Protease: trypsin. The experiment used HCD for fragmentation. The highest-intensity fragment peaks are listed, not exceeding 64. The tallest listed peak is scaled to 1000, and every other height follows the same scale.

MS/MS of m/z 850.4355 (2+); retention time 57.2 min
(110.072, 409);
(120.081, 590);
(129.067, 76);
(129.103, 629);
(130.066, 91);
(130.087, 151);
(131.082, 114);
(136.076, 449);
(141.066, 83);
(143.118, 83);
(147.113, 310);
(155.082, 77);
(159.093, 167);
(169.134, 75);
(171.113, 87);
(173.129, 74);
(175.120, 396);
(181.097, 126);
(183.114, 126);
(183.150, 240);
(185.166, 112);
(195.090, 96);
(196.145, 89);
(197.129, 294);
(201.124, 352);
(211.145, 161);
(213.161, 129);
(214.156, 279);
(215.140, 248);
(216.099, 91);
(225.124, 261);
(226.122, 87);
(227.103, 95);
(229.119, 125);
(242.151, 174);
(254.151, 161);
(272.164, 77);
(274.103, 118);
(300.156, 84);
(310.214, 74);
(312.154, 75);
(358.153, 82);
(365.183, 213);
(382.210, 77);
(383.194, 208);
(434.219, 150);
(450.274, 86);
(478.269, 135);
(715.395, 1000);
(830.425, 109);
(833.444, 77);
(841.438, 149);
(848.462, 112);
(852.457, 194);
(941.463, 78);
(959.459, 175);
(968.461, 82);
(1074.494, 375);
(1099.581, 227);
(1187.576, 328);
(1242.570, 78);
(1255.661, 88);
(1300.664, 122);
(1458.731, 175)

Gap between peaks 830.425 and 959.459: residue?
Between the peaks lies a gap of 129.034, matching glutamate (E), for which the residue mass is 129.043.

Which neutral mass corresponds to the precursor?
Result 1698.856 Da; calc: (m/z − 1.00728) × 2.

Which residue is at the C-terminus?
Arginine, written R.

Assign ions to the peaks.
- 175.120: y_1+
- 214.156: a_2+
- 225.124: b_2-NH3+
- 242.151: b_2+
- 254.151: internal LGT-H2O
- 272.164: internal LGT
- 382.210: b_4-H2O+
- 383.194: b_4-NH3+
- 434.219: y_3+
- 715.395: y_6+
- 830.425: y_7+
- 841.438: prec-H2O++
- 852.457: b_8-H2O+
- 941.463: y_8-H2O+
- 959.459: y_8+
- 968.461: b_9-NH3+
- 1074.494: y_9+
- 1187.576: y_10+
- 1300.664: y_11+
- 1458.731: y_13+

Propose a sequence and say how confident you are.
{"QLGTLLDEDPAIMQR": "confident"}

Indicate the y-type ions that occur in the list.
y1, y3, y6, y7, y8, y9, y10, y11 and y13.

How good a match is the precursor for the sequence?
theoretical_mz=850.4378; error=-2.7 ppm.